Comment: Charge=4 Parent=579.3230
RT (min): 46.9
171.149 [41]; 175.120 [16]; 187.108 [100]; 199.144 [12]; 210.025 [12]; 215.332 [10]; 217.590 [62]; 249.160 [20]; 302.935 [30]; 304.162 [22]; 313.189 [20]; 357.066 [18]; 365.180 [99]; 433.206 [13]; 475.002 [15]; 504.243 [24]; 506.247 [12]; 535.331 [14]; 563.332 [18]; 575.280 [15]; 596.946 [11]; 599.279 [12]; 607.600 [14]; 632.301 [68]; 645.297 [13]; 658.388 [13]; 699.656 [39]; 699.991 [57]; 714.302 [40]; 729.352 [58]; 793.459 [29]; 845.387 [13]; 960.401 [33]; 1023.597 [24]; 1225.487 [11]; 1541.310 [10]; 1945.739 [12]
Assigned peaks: 365.180 is y7^2, 632.301 is y6, 729.352 is y7, 171.149 is a2, 793.459 is b14^2, 504.243 is y4, 304.162 is y2, 313.189 is b3, 563.332 is b5, 175.120 is y1, 575.280 is y5, 433.206 is y3, 199.144 is b2
Best candidate: VVNLHPLKKQPPSFPGAAEER - secure
Modified residues: none; Elemental formula: C105H168N30O29; Error: +1.5 ppm; Bonds covered: 10 of 20; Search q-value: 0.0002; Taxon: Homo sapiens; Neutral mass: 2313.263 Da; Order not fixed by the main ion series: L4-H5, P6-F14

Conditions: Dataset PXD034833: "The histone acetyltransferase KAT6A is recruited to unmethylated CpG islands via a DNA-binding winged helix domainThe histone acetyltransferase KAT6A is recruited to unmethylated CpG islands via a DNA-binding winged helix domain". Species of origin: Homo sapiens. Sample conditions: strain: HEK293; material: cells; extract: FLAG immunoprecipitation. The digesting enzyme was trypsin. Tandem mass spectra were obtained on Q Exactive HF by means of HCD fragmentation.